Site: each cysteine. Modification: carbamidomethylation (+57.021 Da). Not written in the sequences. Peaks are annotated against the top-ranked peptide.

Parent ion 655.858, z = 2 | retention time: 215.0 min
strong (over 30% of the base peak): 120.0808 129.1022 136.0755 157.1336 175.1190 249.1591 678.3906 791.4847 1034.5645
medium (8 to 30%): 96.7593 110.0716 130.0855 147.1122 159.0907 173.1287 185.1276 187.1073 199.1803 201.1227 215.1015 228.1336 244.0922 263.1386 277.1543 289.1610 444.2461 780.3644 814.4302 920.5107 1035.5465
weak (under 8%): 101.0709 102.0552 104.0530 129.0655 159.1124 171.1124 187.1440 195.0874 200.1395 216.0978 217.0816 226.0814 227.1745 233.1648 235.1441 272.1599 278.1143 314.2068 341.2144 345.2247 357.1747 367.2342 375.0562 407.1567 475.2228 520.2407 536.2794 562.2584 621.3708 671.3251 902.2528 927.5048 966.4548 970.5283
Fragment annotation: 175.1190 [y1 +R], 345.2247 [y3 +AV], 621.3708 [y5 +YL], 678.3906 [y6 +G], 791.4847 [y7 +L], 920.5107 [y8 +E], 1034.5645 [y9 +N], 277.1543 [b2 +IY], 520.2407 [b4 +NE], 249.1591 [a2], 357.1747 [int. NEL], 407.1567 [int. YNE], 102.0552 [immonium E], 136.0755 [immonium Y]
Assignment: IYNELGYLAVR
Confidence: 0.99
Modifications: none
Molecular formula: C61H95N15O17
Calculated monoisotopic mass: 1309.7030 Da
Explained intensity: 40%
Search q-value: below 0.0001
Source protein: Uncharacterized protein (TRIADDRAFT_55173, B3RU66)
Location: 185-195
Residues whose order the peaks leave open: I1-Y2, Y7-L8, A9-V10

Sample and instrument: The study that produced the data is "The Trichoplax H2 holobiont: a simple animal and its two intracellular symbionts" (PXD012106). The sample was taken from Trichoplax sp. H2. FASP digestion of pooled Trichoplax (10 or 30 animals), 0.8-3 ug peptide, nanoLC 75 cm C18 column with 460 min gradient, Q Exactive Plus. The sample: material: whole animals. Proteins were subjected to digestion with trypsin. Precursors were fragmented using HCD.